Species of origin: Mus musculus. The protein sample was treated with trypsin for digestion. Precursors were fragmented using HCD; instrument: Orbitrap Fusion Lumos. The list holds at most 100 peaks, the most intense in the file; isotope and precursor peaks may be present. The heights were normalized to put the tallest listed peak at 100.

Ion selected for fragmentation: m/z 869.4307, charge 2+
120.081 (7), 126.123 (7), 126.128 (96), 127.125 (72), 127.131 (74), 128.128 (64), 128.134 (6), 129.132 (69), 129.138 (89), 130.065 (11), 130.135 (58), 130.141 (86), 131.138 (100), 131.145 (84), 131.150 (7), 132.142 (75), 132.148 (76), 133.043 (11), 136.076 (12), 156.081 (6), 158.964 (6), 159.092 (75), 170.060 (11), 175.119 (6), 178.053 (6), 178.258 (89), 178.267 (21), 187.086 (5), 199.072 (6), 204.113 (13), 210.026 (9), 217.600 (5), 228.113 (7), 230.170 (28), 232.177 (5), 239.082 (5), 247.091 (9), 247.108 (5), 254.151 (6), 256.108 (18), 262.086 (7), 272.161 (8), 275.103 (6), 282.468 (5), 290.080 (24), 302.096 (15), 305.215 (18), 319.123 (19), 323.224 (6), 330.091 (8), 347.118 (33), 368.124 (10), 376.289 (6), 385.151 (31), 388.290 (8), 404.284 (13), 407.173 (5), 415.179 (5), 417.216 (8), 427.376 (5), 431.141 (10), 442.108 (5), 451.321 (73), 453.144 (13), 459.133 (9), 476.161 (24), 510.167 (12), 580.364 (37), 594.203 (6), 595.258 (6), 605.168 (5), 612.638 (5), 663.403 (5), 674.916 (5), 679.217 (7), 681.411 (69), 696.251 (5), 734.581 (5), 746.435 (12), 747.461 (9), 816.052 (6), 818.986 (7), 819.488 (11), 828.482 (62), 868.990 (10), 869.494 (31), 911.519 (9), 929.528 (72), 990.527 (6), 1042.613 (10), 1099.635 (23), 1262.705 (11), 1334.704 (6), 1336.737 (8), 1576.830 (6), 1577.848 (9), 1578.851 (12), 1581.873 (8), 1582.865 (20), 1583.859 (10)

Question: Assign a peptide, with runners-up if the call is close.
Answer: WC[+57.0215]EYGLTFTEK[+304.2071]
How sure: firm, 99%

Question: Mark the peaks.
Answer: 451.321: y1+, 580.364: y2+, 681.411: y3+, 828.482: y4+, 929.528: y5+, 1042.613: y6+, 1099.635: y7+, 1262.705: y8+, 347.118: b2+, 476.161: b3+, 696.251: b5+, 663.403: y3-H2O+, 911.519: y5-H2O+, 319.123: a2+, 254.151: internal-GLT-H2O, 262.086: internal-C[+57.0215]E-CO, 272.161: internal-GLT, 290.080: internal-C[+57.0215]E, 453.144: internal-C[+57.0215]EY, 510.167: internal-C[+57.0215]EYG, 120.081: imm. F, 133.043: imm. C(cam), 136.076: imm. Y, 159.092: imm. W, 305.215: intact tag, 126.123: reporter, 126.128: reporter, 127.125: reporter, 127.131: reporter, 128.128: reporter, 128.134: reporter, 129.132: reporter, 129.138: reporter, 130.135: reporter, 130.141: reporter, 131.138: reporter, 131.145: reporter, 131.150: reporter, 132.142: reporter, 132.148: reporter

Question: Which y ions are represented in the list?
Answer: y1, y2, y3, y4, y5, y6, y7 and y8.

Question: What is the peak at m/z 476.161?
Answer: m/z 476.161 is labelled b3+, which refers to the first 3 residues (WCE), charge 1+.

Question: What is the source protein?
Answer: Non-selective voltage-gated ion channel VDAC2 (Vdac2, Q60930), residues 76 to 86.